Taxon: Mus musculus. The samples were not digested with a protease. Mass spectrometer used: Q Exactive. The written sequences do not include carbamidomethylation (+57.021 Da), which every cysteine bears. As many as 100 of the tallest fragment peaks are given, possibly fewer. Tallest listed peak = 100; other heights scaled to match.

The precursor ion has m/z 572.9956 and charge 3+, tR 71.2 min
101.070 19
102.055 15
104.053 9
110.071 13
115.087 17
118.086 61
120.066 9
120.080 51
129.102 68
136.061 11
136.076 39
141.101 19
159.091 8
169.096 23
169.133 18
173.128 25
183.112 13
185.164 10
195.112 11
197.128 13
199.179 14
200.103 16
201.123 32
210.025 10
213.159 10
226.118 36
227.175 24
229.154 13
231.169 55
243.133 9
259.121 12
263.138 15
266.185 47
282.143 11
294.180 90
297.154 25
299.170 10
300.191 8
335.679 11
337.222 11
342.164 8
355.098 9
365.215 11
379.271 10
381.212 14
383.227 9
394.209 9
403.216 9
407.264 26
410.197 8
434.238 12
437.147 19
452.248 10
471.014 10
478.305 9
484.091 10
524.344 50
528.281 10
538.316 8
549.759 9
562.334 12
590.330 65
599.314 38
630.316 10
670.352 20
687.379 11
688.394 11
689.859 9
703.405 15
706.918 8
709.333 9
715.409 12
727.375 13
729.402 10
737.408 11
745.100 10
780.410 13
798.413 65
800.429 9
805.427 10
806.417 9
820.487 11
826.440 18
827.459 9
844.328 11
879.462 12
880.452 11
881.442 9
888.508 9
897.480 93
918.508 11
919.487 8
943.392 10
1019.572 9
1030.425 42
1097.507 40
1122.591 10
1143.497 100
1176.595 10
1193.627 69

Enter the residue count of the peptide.
17 residues long.

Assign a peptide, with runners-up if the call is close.
  APPSVFAQVPQAPPVLV [near certain, 99%]

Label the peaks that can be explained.
118.086 = y1, 231.169 = y2, 524.344 = y5, 820.487 = y8, 169.096 = b2, 452.248 = b5, 599.314 = b6, 670.352 = b7, 798.413 = b8, 897.480 = b9, 1122.591 = b11, 1193.627 = b12, 213.159 = y2-H2O, 434.238 = b5-H2O, 780.410 = b8-H2O, 879.462 = b9-H2O, 880.452 = b9-NH3, 1176.595 = b12-NH3, 141.101 = a2, 282.143 = int. PPS, 294.180 = int. PPV, 297.154 = int. PQA, 299.170 = int. AQV, 365.215 = int. APPV, 381.212 = int. PPSV, 394.209 = int. PQAP, 407.264 = int. PPVL, 528.281 = int. PPSVF, 590.330 = int. PQAPPV, 101.070 = immonium Q, 120.080 = immonium F